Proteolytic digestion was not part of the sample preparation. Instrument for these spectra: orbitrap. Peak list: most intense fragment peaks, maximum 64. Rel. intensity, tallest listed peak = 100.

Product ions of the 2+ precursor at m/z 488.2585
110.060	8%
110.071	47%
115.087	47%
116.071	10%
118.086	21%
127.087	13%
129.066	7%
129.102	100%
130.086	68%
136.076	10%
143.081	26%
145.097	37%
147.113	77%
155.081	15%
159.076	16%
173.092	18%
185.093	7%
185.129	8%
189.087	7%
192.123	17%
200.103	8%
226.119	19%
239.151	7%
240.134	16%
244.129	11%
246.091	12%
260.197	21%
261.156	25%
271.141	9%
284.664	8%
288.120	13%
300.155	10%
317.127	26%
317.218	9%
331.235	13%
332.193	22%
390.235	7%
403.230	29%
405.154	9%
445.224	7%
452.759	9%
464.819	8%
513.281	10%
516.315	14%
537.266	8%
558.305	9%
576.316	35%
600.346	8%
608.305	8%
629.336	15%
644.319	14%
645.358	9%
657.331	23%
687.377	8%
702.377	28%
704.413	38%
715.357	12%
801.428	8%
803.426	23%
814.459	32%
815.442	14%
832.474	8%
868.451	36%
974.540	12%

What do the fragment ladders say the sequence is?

The neutral mass calculated from the precursor m/z 488.2585 and charge 2+ is 974.502 Da.

Start at 19.018 (water plus a proton) and follow the y series from the C-terminus:
y1 147.113: +128.095 = K
y2 261.156: +114.043 = N
y3 332.193: +71.037 = A
y4 403.230: +71.037 = A
y5 516.315: +113.085 = L/I
y6 645.358: +129.043 = E
y7 702.377: +57.019 = G
y8 803.426: +101.049 = T
Gap from the last y ion to MH+: 172.08 = possibly A + T (order not shown)

b series, N-terminal end first, starting from the mass of a proton (1.007):
b2 173.092: +172.085 = possibly A + T (order not shown)
b? 644.319: +471.227 = a gap that this step does not resolve
b? 715.357: +71.038 = A
End of the b ladder to MH+ - H2O: 242.14 = possibly E + L/I, or K + N (order not shown)

Result: [172.085]TGELAANK, incomplete where a mass is shown. I and L are not distinguished.

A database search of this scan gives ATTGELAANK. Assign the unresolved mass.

172.085: AT, 172.085 by calculation
Whole peptide: calculated 974.503 Da, measured 974.502.

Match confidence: confident, 99%
Fragment ions: y1-H2O = 129.102 | y1-NH3 = 130.086 | a2 = 145.097 | y1 = 147.113 | b2-H2O = 155.081 | b2 = 173.092 | y2-NH3 = 244.129 | y2 = 261.156 | internal TGE = 288.120 | internal GEL = 300.155 | y3 = 332.193 | y4 = 403.230 | y5 = 516.315 | b7 = 644.319 | y6 = 645.358 | y7 = 702.377 | b8 = 715.357 | y8 = 803.426
Probable co-eluting peptide: AAQKNMALK [z=2] - b2 = 143.081 | y2 = 260.197 | b3 = 271.141 | y3 = 331.235 | b5 = 513.281 | y5 = 576.316 | y6 = 704.413 | y7 = 832.474